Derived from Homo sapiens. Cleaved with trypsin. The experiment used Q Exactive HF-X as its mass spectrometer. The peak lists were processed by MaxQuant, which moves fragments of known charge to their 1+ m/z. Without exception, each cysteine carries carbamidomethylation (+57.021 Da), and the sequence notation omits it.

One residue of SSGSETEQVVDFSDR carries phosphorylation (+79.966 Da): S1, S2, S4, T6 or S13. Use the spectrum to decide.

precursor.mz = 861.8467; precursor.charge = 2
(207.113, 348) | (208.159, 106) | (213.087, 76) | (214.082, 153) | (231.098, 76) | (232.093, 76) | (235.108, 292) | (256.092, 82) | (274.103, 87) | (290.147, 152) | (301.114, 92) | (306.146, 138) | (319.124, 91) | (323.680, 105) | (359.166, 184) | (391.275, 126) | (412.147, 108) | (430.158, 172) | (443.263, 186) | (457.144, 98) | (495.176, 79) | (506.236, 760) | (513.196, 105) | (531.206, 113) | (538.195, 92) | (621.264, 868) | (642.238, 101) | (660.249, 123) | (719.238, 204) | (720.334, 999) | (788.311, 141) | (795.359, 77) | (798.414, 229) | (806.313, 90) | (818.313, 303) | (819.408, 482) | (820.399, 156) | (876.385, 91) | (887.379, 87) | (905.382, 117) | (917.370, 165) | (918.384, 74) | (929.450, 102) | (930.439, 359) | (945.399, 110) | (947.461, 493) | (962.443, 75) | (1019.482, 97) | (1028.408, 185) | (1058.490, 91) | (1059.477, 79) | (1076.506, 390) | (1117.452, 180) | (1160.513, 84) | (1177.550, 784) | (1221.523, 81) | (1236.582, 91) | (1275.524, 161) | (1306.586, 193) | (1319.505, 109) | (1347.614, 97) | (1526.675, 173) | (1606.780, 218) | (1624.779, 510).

y5 at 719.238, y6 at 818.313 and y7 at 917.370 can be matched with the modification on S13, but not with it on T6. The signal assigned to y5 at 719.238, y6 at 818.313 and y7 at 917.370 is compatible with S13 and not with S4. Fits S13, not S2: y5 at 719.238, y6 at 818.313 and y7 at 917.370. The modification sits at S13, so the peptide is SSGSETEQVVDFS[+79.9663]DR.

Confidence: firm, 99%
Explained peaks: 290.147 [y2], 457.144 [y3], 719.238 [y5], 818.313 [y6], 917.370 [y7], 1275.524 [y10], 232.093 [b3], 319.124 [b4], 806.313 [b8], 905.382 [b9], 359.166 [y3-H3PO4], 506.236 [y4-H3PO4], 621.264 [y5-H3PO4], 720.334 [y6-H3PO4], 819.408 [y7-H3PO4], 947.461 [y8-H3PO4], 1028.408 [y8-NH3], 1076.506 [y9-H3PO4], 1177.550 [y10-H3PO4], 1306.586 [y11-H3PO4], 214.082 [b3-H2O], 301.114 [b4-H2O], 430.158 [b5-H2O], 531.206 [b6-H2O], 660.249 [b7-H2O], 788.311 [b8-H2O], 887.379 [b9-H2O], 213.087 [int ET-H2O], 231.098 [int ET], 256.092 [int GSE-H2O], 274.103 [int GSE]